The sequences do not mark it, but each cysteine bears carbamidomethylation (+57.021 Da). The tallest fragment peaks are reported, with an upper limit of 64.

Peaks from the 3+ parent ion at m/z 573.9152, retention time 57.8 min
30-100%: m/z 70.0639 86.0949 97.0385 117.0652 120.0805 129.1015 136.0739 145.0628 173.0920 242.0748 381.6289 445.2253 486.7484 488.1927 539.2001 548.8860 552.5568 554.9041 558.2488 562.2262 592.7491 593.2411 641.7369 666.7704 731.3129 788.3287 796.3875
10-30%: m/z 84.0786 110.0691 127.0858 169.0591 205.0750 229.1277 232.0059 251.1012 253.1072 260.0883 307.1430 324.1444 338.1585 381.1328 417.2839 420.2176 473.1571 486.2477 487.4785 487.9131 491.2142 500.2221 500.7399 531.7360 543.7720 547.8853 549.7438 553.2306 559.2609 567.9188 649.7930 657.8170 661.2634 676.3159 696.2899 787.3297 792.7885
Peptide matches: no reliable match
Measured neutral mass: 1718.724 Da

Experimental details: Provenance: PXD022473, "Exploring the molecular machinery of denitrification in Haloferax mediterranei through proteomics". Sampled organism(s): Haloferax mediterranei ATCC 33500. Recorded for this sample: strain: R-4 (ATCC 33500); material: membrane fraction (detergent micelles); genotype: wild type; treatment: anaerobic with 50 mM nitrate (denitrifying); time: 6 days anaerobic incubation; medium: 20% salt water with 0.5% yeast extract; extract: Triton X-100 solubilised membrane proteins; method: reversed-phase peptide LC, positive ESI QTOF, Auto MS/MS. Protease: trypsin. Fragmentation used: CID.